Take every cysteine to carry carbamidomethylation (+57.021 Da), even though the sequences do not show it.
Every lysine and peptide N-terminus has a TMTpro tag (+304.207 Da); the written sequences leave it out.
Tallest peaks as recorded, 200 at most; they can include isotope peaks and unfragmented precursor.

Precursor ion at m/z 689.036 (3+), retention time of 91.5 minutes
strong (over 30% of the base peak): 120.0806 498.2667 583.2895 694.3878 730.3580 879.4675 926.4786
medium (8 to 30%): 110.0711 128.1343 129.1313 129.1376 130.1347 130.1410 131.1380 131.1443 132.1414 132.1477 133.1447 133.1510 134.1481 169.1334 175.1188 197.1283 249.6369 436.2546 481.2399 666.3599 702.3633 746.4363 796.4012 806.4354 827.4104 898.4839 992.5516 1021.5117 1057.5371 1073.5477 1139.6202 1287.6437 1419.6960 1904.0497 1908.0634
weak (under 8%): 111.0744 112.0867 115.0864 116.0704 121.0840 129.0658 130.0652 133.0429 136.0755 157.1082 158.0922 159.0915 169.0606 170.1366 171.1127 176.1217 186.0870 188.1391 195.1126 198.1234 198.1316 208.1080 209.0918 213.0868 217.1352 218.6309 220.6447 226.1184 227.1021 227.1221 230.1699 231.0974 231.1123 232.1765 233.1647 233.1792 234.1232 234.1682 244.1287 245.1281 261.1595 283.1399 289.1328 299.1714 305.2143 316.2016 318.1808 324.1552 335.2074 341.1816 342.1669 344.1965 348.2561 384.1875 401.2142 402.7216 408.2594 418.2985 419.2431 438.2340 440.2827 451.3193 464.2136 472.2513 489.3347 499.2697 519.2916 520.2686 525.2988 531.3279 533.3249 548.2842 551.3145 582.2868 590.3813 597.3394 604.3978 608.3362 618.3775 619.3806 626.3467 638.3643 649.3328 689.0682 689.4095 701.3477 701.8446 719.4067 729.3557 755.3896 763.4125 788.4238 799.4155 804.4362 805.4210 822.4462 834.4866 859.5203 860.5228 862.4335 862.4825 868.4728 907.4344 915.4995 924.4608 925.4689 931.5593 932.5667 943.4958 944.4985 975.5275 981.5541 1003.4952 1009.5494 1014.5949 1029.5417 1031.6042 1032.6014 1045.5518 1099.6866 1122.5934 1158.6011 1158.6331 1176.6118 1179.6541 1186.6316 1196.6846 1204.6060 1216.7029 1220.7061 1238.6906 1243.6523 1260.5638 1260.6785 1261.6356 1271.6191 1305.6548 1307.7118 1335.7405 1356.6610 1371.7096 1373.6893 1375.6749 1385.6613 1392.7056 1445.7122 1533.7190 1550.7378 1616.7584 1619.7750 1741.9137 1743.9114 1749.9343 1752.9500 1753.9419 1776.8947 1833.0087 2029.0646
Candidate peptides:
* MM[+15.9949]FPVFLGQPVPPER 0.98
Chemical formula: C90[13C]7H150N20[15N]2O23S2 | Calculated monoisotopic mass: 2064.0861 Da | Bonds covered: 13 of 14 | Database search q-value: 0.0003 | Source protein: glutathione transferase (Gstt3, A0A8I6GKZ0) | Protein positions: 175-189 | Observed mass: 2064.086 Da
Ion assignments:
y1+ +R	175.1188
y3+ +PE	401.2142
y4+ +P	498.2667
y4++	249.6369
y5+ +V	597.3394
y5++	299.1714
y6+ +P	694.3878
y7+ +Q	822.4462
y8+ +G	879.4675
y9+ +L	992.5516
y10+ +F	1139.6202
y11+ +V	1238.6906
y12+ +P	1335.7405
b1+ +M	436.2546
b2+ +M[+15.9949]	583.2895
b3+ +F	730.3580
b4+ +P	827.4104
b5+ +V	926.4786
b6+ +F	1073.5477
b7+ +L	1186.6316
b8+ +G	1243.6523
b9+ +Q	1371.7096
y1-H2O+	157.1082
y1-NH3+	158.0922
y3-NH3+	384.1875
y4-NH3+	481.2399
y7-H2O+	804.4362
y7-NH3+	805.4210
y7-H2O++	402.7216
y8-NH3+	862.4335
y9-NH3+	975.5275
y10-NH3+	1122.5934
b2-CH4SO+	519.2916
b3-CH4SO+	666.3599
b4-CH4SO+	763.4125
b5-CH4SO+	862.4825
b6-CH4SO+	1009.5494
b8-CH4SO+	1179.6541
b9-CH4SO+	1307.7118
a1+	408.2594
a3+	702.3633
a4+	799.4155
a5+	898.4839
a6+	1045.5518
a7+	1158.6331
PV-CO internal	169.1334
LG internal	171.1127
GQ internal	186.0870
PP internal	195.1126
PV internal	197.1283
QP-CO internal	198.1234
PE-H2O internal	209.0918
FP-CO internal	217.1352
QP internal	226.1184
PE internal	227.1021
FL-CO internal	233.1647
FP internal	245.1281
FL internal	261.1595
GQP internal	283.1399
FLG internal	318.1808
PPE internal	324.1552
FPV internal	344.1965
immonium R-NH3	112.0867
immonium F	120.0806
whole tag	305.2143
tag reporter	128.1343
tag reporter	129.1313
tag reporter	129.1376
tag reporter	130.1347
tag reporter	130.1410
tag reporter	131.1380
tag reporter	131.1443
tag reporter	132.1414
tag reporter	132.1477
tag reporter	133.1447
tag reporter	133.1510
tag reporter	134.1481
immonium F iso1	121.0840
PV-CO internal iso1	170.1366
y1+ iso1	176.1217
PV internal iso1	198.1316
QP internal iso1	227.1221
FL-CO internal iso1	234.1682
y4+ iso1	499.2697

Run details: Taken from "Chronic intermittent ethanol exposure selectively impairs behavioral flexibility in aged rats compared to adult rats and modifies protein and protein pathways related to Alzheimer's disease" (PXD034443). The sample is from Rattus norvegicus. The sample: material: hippocampus; time: aged (70 weeks old at start); tmt mix: ethanol gavage and water gavage rats; fraction: 18. Digestion enzyme: trypsin. Analysis was carried out on Q Exactive HF.